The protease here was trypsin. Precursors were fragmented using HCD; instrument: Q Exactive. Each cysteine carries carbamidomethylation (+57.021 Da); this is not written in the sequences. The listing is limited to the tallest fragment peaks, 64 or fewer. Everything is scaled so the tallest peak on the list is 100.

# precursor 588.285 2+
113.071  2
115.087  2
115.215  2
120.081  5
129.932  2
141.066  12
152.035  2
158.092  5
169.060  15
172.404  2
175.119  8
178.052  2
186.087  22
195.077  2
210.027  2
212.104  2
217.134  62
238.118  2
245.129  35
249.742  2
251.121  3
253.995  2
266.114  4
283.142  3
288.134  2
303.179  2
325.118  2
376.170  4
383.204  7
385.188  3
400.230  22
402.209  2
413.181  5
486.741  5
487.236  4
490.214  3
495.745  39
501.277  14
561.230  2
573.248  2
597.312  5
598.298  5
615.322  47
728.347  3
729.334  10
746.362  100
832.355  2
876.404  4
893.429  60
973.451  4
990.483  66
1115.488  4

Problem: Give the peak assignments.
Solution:
ion	m/z
immonium F	120.08
a2	158.09
b2-NH3	169.06
y1	175.12
b2	186.09
int NP	212.10
int PF-CO	217.13
int PF	245.13
b3-NH3	266.11
b3	283.14
y2	303.18
int PFM	376.17
y3-NH3	383.20
y3	400.23
b4-NH3	413.18
y8-H2O 2+	486.74
y8-NH3 2+	487.24
int NPFM	490.21
y8 2+	495.75
y4	501.28
y5-H2O	597.31
y5-NH3	598.30
y5	615.32
y6-H2O	728.35
y6-NH3	729.33
y6	746.36
y7-NH3	876.40
y7	893.43
y8-NH3	973.45
y8	990.48

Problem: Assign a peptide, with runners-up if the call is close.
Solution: ANPFMNTPQR [secure]